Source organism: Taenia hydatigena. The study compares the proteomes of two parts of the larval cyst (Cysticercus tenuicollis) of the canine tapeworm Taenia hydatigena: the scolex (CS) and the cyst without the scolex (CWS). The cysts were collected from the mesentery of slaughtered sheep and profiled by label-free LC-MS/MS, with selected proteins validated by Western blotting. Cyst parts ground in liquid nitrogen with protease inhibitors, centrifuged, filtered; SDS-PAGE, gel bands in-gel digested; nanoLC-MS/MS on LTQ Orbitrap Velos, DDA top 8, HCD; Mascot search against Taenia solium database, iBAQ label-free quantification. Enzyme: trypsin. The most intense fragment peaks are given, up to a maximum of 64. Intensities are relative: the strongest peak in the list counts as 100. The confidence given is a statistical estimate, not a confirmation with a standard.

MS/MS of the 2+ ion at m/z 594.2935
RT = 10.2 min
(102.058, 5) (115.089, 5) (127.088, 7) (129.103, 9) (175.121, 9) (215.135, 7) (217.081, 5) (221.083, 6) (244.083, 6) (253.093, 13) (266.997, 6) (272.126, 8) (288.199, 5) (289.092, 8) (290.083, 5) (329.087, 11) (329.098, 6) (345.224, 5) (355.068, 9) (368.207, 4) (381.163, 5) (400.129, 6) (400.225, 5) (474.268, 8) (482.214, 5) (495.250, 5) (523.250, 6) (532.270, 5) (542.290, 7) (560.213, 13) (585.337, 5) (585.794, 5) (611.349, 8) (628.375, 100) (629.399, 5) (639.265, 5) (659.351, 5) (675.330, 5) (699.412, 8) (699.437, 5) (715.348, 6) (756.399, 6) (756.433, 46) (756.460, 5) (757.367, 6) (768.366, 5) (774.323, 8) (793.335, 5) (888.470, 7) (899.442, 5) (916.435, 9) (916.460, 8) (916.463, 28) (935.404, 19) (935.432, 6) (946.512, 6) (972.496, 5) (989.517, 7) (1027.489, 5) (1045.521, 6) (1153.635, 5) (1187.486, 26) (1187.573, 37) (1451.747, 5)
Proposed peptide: AAEC(+57.02)GAPSVGIR
Posterior probability: 0.99
Mods: carbamidomethylation on C4 | Elemental formula: C48H82N16O17S | Theoretical neutral mass: 1186.5765 Da | Error: -3.4 ppm | Bonds covered: 8 of 11 | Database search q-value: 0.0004 | Observed mass: 1186.572 Da | Order not shown by the fragments: P7-V9
Matched peaks:
175.121	y1
272.126	b3
288.199	y2
345.224	y3
523.250	y10^2
560.213	b6
611.349	y6-NH3
628.375	y6
699.412	y7
756.433	y8
899.442	y9-NH3
916.463	y9
1027.489	y10-H2O
1045.521	y10
1187.573	p